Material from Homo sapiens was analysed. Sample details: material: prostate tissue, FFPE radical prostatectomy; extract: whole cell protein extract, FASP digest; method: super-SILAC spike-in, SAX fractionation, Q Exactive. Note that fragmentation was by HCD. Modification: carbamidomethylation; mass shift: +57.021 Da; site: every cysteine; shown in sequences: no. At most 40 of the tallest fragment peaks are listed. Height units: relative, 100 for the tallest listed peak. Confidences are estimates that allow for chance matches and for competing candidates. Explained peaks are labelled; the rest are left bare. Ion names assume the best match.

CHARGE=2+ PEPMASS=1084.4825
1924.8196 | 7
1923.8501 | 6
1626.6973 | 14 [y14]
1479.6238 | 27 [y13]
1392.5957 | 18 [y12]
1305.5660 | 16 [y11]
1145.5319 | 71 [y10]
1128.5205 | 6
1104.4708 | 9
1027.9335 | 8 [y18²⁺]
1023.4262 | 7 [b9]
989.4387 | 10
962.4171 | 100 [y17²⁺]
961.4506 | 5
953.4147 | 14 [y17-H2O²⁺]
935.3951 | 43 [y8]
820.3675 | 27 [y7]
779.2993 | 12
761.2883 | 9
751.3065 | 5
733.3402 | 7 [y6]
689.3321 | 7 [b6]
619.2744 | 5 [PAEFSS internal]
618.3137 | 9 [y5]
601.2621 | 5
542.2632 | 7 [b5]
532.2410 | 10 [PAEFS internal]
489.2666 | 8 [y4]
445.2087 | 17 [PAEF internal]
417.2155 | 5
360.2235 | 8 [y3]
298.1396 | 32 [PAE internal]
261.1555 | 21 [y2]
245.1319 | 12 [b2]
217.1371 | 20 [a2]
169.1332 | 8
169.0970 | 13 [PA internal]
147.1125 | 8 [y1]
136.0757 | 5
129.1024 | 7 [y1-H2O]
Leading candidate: IMPAEFSSCPLN(deam)SDEEVNK - 0.99
PTMs: deamidation on N12
Formula: C91H142N22O35S2
Monoisotopic mass: 2166.9449 Da
Explained intensity: 85%
Protein: Ester hydrolase C11orf54 (C11orf54, Q9H0W9)
Location: 218-236
Observed mass: 2166.950 Da